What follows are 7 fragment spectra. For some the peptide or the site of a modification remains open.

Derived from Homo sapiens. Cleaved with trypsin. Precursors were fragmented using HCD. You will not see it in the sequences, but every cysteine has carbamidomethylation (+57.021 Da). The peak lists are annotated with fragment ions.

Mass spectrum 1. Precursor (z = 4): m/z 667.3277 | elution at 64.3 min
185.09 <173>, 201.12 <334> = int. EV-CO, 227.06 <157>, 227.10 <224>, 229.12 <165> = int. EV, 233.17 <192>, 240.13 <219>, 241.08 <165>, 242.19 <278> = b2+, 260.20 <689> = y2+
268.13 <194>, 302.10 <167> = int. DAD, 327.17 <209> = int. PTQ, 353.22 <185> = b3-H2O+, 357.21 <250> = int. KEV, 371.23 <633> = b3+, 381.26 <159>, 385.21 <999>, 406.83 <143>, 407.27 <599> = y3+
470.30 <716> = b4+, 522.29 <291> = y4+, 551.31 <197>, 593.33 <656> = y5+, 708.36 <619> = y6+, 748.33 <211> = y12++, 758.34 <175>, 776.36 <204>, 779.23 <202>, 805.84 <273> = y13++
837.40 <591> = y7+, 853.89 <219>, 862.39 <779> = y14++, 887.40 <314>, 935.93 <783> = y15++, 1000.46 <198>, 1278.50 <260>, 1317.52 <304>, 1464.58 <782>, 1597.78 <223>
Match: IKEVPTQFLDRDEEEEDADFLK
Conf.: near certain, 99%
Chemical formula: C117H180N28O43 | Precursor error: +2.2 ppm | Measured neutral mass: 2665.282 Da | Residues whose order the peaks leave open: I1-K2, P5-Q7, R11-E15, L21-K22

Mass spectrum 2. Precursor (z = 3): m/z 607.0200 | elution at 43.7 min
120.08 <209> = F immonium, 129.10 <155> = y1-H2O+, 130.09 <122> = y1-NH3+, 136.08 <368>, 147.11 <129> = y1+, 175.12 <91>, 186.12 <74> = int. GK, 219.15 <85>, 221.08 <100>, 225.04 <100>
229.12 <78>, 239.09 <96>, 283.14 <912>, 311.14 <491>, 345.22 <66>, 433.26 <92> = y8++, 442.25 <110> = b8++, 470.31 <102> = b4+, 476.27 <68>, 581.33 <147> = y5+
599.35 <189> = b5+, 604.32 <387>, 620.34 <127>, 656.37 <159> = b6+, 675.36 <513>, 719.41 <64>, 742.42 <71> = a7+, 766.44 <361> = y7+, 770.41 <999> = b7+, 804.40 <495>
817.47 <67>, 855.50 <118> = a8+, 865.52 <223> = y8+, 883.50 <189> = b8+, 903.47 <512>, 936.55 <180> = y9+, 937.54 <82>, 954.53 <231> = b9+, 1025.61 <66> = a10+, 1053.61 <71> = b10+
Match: RLSIEGNIAVGKSTFVK
Conf.: near certain, 99%
Chemical formula: C81H139N23O24 | Precursor error: +1.0 ppm | Measured neutral mass: 1818.038 Da | Residues whose order the peaks leave open: R1-I4, G11-K12, S13-V16

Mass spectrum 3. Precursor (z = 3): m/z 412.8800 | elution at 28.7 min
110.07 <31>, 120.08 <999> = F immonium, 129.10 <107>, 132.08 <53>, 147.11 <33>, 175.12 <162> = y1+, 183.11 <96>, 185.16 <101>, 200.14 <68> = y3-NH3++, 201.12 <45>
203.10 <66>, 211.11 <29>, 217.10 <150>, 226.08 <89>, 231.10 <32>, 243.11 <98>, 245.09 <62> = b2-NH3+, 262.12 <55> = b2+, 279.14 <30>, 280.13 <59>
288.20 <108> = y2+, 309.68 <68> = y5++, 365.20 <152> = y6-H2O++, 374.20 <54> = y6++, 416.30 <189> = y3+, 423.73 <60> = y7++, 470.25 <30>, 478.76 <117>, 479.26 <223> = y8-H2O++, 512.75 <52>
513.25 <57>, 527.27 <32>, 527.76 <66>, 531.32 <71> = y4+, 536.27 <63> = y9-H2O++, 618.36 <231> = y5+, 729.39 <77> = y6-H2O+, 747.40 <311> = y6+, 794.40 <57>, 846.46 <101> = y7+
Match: FNQ[+0.9840]VESDKLR
Conf.: toss-up, 45%
Other contenders: FNQVESDKLR at M+1 [toss-up, 45%]
Either deamidation, or the instrument picked a heavier isotope.
Measured neutral mass: 1235.618 Da

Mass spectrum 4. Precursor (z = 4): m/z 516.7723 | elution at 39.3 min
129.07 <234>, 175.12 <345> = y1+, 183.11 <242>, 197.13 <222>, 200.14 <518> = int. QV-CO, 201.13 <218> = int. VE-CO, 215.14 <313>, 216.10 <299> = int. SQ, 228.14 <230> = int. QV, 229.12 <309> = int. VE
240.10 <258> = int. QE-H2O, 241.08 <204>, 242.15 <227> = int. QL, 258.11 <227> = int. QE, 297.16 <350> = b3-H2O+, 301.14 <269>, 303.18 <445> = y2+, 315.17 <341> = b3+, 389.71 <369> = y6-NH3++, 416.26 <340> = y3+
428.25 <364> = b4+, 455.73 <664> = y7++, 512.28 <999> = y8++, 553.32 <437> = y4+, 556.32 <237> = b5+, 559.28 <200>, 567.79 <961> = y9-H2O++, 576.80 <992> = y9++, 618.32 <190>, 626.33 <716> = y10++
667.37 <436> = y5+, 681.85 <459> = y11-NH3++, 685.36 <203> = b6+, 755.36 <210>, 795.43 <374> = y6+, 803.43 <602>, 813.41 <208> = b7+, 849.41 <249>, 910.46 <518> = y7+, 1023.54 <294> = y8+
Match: VSQLQEQVELDQNHLQR
Conf.: near certain, 99%
Chemical formula: C86H142N28O31 | Precursor error: +9.9 ppm | Measured neutral mass: 2063.060 Da | Residues whose order the peaks leave open: V1-Q3

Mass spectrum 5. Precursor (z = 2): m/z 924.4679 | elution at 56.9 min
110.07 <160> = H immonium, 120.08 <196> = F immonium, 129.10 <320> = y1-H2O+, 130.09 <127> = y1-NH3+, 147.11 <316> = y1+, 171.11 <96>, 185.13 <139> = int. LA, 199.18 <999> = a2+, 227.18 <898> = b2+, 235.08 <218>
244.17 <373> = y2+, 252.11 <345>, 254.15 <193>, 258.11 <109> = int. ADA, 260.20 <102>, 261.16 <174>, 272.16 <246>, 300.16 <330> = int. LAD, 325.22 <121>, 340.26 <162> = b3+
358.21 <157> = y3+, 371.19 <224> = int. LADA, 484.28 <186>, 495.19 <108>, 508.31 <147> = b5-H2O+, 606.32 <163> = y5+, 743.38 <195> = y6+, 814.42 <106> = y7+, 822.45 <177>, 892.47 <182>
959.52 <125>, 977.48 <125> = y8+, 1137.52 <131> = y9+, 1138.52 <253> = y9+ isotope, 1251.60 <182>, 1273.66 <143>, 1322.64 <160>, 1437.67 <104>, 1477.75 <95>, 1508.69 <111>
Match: LILADALCYAHTFNPK at M+1
Conf.: very likely, 85%
Other contenders: LILADALCYAHTFN[+0.9840]PK [long shot, 5%]
Either deamidation, or the instrument picked a heavier isotope.
Chemical formula: C85H131N21O23S | Measured neutral mass: 1846.921 Da (M+1 peak) | Residues whose order the peaks leave open: A4-L7, T12-F13

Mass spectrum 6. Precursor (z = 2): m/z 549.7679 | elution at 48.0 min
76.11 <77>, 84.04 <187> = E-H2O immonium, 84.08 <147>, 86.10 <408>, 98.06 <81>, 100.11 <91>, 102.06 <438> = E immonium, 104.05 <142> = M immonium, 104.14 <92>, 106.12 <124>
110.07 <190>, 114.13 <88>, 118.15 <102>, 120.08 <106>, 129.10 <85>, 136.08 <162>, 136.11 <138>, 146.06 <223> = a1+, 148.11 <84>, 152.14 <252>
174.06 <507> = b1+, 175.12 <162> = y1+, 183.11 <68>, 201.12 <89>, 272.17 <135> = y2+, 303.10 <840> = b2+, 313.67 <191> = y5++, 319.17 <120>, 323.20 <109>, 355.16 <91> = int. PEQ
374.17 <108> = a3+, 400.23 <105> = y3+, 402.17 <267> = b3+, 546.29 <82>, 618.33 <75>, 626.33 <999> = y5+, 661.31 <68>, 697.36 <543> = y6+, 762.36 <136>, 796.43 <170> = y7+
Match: [+42.0106]-MEVAPEQPR
Conf.: near certain, 99%
Chemical formula: C46H75N13O16S | Precursor error: +3.4 ppm | Measured neutral mass: 1097.521 Da | Residues whose order the peaks leave open: P5-E6

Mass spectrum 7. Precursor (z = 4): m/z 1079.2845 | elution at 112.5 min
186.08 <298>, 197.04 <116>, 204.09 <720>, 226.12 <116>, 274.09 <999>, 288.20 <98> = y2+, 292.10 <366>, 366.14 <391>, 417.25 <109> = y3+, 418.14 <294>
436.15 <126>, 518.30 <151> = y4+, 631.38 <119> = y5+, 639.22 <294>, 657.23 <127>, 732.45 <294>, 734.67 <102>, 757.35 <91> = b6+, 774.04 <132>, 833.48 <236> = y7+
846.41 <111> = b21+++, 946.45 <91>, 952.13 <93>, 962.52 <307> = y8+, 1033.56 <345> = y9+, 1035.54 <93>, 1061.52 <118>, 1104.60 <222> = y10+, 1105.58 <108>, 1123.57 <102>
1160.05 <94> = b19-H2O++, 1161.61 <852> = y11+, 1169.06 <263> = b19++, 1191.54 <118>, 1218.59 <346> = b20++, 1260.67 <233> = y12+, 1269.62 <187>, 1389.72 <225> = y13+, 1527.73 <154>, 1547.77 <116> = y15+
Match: NREELDKYWSQQIEESTTVVTTQSAEVGAAETTLTELR at M+1
Conf.: likely, 80%
Measured neutral mass: 4313.109 Da (M+1 peak)